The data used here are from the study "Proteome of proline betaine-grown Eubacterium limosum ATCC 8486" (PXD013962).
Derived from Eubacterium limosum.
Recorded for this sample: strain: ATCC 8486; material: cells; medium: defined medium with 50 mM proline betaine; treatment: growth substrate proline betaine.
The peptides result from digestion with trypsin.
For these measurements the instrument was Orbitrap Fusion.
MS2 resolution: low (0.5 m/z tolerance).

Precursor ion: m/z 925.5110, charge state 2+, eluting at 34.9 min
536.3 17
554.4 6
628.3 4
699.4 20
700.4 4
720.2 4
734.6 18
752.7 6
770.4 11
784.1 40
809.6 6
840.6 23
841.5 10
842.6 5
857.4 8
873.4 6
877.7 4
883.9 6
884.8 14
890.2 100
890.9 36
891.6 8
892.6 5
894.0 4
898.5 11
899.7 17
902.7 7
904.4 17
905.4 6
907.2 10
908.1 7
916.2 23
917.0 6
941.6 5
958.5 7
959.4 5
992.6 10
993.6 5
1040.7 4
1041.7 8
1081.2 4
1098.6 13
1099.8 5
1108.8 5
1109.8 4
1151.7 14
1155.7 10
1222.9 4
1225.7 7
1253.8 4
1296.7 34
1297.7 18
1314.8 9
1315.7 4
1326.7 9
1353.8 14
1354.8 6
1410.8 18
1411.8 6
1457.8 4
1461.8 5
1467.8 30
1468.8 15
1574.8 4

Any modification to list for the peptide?
Negative.

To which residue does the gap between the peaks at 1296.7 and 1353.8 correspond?
The spacing comes out at 57.1. That corresponds to glycine (G), residue mass 57.0.

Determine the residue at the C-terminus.
The residue is arginine (R).

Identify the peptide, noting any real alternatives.
VAIVGGGPTGISAAYFLTR, confident, 99%

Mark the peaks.
699.4 is y5 | 770.4 is y6 | 841.5 is y7 | 1041.7 is y9 | 1098.6 is y10 | 1296.7 is y12 | 1353.8 is y13 | 1410.8 is y14 | 1467.8 is y15 | 734.6 is y15++ | 784.1 is y16++ | 840.6 is y17++ | 554.4 is b7 | 809.6 is b10 | 1151.7 is b14 | 1314.8 is b15 | 1461.8 is b16 | 1574.8 is b17 | 536.3 is y4 or b7-H2O | 700.4 is y5 13C | 842.6 is y7 13C | 1099.8 is y10 13C | 1297.7 is y12 13C | 1315.7 is b15 13C | 1354.8 is y13 13C | 1411.8 is y14 13C | 1468.8 is y15 13C